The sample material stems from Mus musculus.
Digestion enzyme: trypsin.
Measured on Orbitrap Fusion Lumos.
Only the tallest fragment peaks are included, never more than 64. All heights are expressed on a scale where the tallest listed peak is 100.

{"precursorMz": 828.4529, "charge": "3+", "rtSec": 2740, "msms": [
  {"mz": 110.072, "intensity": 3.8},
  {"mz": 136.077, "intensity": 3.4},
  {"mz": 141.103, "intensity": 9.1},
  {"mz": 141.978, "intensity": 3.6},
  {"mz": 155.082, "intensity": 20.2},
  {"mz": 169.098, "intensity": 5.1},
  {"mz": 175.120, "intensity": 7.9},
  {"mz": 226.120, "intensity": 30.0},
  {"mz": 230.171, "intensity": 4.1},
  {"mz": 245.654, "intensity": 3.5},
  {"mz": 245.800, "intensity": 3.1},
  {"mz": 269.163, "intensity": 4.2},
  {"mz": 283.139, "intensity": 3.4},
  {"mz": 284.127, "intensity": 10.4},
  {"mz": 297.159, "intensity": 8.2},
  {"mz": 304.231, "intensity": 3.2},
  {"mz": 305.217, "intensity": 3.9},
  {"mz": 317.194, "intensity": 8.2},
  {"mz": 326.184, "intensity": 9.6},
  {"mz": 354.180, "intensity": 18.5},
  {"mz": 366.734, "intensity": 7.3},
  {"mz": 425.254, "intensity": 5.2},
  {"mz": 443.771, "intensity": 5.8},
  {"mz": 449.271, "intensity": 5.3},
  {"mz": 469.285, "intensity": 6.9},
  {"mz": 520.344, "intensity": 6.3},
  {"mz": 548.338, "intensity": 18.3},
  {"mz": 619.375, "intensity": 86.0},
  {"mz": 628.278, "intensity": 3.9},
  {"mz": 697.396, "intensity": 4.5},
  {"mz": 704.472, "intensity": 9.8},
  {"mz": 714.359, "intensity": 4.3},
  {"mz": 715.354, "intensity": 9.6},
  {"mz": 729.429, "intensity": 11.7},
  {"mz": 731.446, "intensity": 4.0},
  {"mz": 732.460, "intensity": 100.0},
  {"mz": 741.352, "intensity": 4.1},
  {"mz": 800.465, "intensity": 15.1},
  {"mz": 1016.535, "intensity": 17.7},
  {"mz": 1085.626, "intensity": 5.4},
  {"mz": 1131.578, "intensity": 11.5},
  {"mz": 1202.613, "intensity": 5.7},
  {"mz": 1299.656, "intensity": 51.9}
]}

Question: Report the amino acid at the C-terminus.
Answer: R, that is, arginine.

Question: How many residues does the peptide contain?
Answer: 24 residues.

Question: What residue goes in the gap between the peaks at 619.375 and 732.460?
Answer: Spacing 113.085 -> leucine or isoleucine (L/I), residue mass 113.084.

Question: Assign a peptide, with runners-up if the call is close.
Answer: {"(tmtpro)-SGVALPGAAGVPADSEAGLLEAAR": 0.99}

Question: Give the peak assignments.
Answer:
175.120	y1
317.194	y3
729.429	y7
800.465	y8
1016.535	y10
1131.578	y11
1202.613	y12
1299.656	y13
449.271	b2
548.338	b3
619.375	b4
732.460	b5
1085.626	b10
520.344	a3
141.103	internal PA-CO
155.082	internal PG
169.098	internal PA
226.120	internal PGA
284.127	internal PAD
297.159	internal PGAA
354.180	internal PGAAG
305.217	cleaved tag

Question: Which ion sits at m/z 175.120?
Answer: The identity of the m/z 175.120 peak is y1: the last residue (R), charge 1+.